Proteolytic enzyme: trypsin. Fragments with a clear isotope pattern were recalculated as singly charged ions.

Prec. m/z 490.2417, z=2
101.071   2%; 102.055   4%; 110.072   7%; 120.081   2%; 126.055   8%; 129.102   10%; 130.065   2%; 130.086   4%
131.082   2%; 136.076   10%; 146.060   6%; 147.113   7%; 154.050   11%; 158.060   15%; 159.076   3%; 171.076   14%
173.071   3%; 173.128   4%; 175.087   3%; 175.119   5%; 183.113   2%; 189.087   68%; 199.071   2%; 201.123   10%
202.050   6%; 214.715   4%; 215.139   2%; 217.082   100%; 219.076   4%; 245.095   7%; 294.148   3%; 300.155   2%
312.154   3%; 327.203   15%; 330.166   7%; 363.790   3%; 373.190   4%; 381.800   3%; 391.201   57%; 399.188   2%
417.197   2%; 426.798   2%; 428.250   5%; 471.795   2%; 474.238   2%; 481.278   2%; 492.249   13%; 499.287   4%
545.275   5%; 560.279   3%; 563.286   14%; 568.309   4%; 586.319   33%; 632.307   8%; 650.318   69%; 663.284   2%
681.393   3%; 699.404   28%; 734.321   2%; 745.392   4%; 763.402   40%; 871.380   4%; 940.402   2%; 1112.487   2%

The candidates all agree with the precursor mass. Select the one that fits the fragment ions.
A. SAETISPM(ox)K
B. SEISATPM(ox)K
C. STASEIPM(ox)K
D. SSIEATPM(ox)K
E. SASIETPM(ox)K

SEISATPM(ox)K (B). The b and y ions that match come to 4 for A, 10 for B, 4 for C, 6 for D and 5 for E.

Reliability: 0.99
Interpreted peaks: b2 at 217.082, y6 at 650.318, a2 at 189.087, y3 at 391.201, y7 at 763.402, y6-CH4SO at 586.319, y7-CH4SO at 699.404, y3-CH4SO at 327.203, y5 at 563.286, y4 at 492.249, IS internal at 201.123, y1-H2O at 129.102, y6-H2O at 632.307, y1 at 147.113, PM(ox) internal at 245.095, b3 at 330.166, y5-H2O at 545.275, y4-CH4SO at 428.250, y7-H2O at 745.392, imm(E) at 102.055, y5-CH4SO at 499.287, IS-CO internal at 173.128, y1-NH3 at 130.086, y3-H2O at 373.190, b3-H2O at 312.154, y2 at 294.148, SA internal at 159.076, IS-H2O internal at 183.113, b2-H2O at 199.071, b4-H2O at 399.188, b4 at 417.197, SA-CO internal at 131.082, y4-H2O at 474.238